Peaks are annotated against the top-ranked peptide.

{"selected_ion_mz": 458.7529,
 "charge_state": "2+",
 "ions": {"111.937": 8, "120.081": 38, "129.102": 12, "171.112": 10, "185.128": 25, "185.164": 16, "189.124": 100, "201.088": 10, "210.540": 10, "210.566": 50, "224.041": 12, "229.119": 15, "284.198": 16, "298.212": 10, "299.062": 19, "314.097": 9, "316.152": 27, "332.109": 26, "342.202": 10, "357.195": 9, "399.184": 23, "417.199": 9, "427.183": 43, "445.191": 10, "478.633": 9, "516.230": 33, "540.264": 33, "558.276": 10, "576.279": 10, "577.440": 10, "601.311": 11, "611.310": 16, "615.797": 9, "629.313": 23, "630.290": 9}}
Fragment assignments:
y2 +IG	189.12
b3 +ESD	332.11
b4 +I	445.19
b5 +L	558.28
b6 +A	629.31
y2-H2O	171.11
b3-H2O	314.10
b4-H2O	427.18
b5-H2O	540.26
b6-H2O	611.31
a4	417.20
int(LAV)	284.20
int(ILA)	298.21
int(SDI)	316.15
int(DIL)	342.20
Likeliest peptide: ESDILAVIG (firm)
Calculated monoisotopic mass: 915.4913 Da; Error: -0.1 ppm; Matched intensity: 51%; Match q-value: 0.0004; Protein: Co-chaperonin GroES (groES, P28599); Position in protein: 86-94; Organism: Bacillus subtilis; Neutral mass: 915.491 Da

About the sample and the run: Sample: Bacillus subtilis subsp. subtilis str. 168. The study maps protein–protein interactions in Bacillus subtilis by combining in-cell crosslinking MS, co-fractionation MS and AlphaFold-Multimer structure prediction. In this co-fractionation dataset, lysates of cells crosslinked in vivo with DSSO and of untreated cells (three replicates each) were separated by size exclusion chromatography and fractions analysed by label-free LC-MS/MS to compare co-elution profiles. Conditions of this sample: strain: 168. The digesting enzyme was trypsin. Instrument: Q Exactive.